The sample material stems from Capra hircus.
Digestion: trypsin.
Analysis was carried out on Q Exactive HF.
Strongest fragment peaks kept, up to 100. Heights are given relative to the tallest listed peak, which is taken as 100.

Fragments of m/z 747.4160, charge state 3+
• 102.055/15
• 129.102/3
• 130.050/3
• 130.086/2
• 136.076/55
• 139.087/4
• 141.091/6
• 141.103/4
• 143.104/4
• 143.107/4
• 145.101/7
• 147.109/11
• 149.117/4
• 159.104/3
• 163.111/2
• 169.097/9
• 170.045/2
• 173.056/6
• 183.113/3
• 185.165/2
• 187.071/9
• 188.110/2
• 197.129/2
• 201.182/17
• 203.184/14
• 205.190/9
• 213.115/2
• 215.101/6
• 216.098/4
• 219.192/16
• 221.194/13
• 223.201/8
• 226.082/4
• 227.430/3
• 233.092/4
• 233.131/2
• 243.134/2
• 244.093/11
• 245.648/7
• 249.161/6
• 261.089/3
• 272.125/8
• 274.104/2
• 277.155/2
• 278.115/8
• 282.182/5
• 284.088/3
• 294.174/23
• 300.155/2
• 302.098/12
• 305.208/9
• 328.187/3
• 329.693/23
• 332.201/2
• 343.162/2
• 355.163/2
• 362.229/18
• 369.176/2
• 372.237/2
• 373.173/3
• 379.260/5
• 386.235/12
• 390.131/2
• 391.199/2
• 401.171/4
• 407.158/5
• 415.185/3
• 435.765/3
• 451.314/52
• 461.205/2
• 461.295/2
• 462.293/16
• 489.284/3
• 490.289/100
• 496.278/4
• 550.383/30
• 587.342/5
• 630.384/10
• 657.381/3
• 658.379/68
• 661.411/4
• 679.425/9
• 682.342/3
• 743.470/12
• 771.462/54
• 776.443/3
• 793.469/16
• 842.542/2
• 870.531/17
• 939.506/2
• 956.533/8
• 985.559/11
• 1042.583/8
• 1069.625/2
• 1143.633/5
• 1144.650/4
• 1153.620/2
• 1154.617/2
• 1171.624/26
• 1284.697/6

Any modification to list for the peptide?
Yes, it has an iTRAQ 8-plex tag on the N-terminus and an iTRAQ 8-plex tag on K15.

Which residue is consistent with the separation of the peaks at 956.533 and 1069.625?
A gap of 113.092 fits leucine or isoleucine (L/I), residue mass 113.084.

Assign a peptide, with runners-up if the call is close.
1. [iTRAQ8plex]-GQPAIVDGELYNEVK[iTRAQ8plex] (firm)

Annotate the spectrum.
102.055	imm. E
136.076	imm. Y
141.103	internal-PA-CO
169.097	internal-PA
173.056	internal-DG
187.071	internal-GE
215.101	internal-VD
216.098	internal-NE-CO
226.082	internal-NE-H2O
243.134	internal-EL
244.093	internal-NE
249.161	internal-LY-CO
272.125	internal-VDG
277.155	internal-LY
282.182	internal-PAI
284.088	internal-DGE-H2O
300.155	internal-GEL
302.098	internal-DGE
305.208	whole tag
328.187	internal-IVD
343.162	internal-NEV
362.229	b1
451.314	y1
462.293	a2
490.289	b2
496.278	internal-PAIVD
550.383	y2
587.342	b3
630.384	a4
658.379	b4
661.411	y3-H2O
679.425	y3
743.470	a5
771.462	b5
776.443	y4-NH3
793.469	y4
870.531	b6
939.506	y5-NH3
956.533	y5
985.559	b7
1042.583	b8
1069.625	y6
1143.633	a9
1153.620	b9-H2O
1154.617	b9-H2O M+1
1171.624	b9
1284.697	b10

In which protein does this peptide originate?
Nuclear migration protein nudC (A0A8C2NDF4), residues 291 to 305; the same sequence is also encoded elsewhere (other genes: 5).

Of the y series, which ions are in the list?
y1, y2, y3, y4, y5 and y6.

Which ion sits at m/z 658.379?
The peak at m/z 658.379 belongs to b4, i.e. the first 4 residues (GQPA), charge 1+.

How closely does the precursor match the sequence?
By calculation the m/z is 747.4176, which means an error of -2.1 ppm.